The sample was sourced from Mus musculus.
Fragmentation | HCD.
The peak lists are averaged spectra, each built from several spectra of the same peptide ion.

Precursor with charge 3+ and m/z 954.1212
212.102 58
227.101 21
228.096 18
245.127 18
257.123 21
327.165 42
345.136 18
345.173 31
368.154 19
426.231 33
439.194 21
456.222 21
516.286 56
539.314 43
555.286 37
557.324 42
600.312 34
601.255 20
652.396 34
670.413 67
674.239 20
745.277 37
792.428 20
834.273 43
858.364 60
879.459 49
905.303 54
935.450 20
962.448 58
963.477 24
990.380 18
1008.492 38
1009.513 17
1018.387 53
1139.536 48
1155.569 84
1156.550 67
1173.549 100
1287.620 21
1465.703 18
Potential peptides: {"GTSVVLIC[+57.0215]PQDGM[+15.9949]EAIPNPFVQQQDT": "60%", "something unlisted": "40%"}
Ions assigned:
  212.102 int(PN)
  228.096 b3-18
  245.127 int(PF)
  257.123 int(QQ)
  327.165 b4-18
  345.136 y3-18
  345.173 b4
  426.231 b5-18
  456.222 int(PNPF)
  539.314 b6-18
  555.286 int(PNPFV)
  557.324 b6
  600.312 int(PFVQQ)
  601.255 y5-18
  652.396 b7-18
  670.413 b7
  674.239 int(PQDGM[+15.9949]E)
  962.448 y8
  1173.549 y10